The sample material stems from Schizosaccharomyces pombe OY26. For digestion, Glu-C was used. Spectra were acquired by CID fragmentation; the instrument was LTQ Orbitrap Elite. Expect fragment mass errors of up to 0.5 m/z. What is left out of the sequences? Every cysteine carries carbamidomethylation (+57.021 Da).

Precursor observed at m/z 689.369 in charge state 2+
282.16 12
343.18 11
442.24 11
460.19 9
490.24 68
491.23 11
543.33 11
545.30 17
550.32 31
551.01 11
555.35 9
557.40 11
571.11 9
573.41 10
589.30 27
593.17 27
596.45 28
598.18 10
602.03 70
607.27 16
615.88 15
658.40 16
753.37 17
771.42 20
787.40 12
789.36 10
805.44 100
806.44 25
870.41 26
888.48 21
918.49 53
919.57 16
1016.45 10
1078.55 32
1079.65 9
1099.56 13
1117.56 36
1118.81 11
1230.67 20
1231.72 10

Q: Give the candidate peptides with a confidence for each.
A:
* VSLCIDTVKTLE	0.99

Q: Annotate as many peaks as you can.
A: 490.24 = y4, 589.30 = y5, 805.44 = y7, 918.49 = y8, 1078.55 = y9, 596.45 = y10(2+), 460.19 = b4, 573.41 = b5, 789.36 = b7, 888.48 = b8, 1016.45 = b9, 1117.56 = b10, 1230.67 = b11, 615.88 = b11(2+), 787.40 = y7-H2O, 282.16 = b3-H2O, 442.24 = b4-H2O, 555.35 = b5-H2O, 771.42 = b7-H2O, 870.41 = b8-H2O, 1099.56 = b10-H2O, 545.30 = a5, 491.23 = y4+i, 806.44 = y7+i, 919.57 = y8+i, 1079.65 = y9+i, 1231.72 = b11+i

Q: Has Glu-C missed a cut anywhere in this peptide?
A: There are none.

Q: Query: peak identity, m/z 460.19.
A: It is b4 at m/z 460.19: the first 4 residues (VSLC), charge 1+.

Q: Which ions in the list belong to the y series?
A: y4, y5, y7, y8, y9 and y10.

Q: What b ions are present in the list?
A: b4, b5, b7, b8, b9, b10 and b11.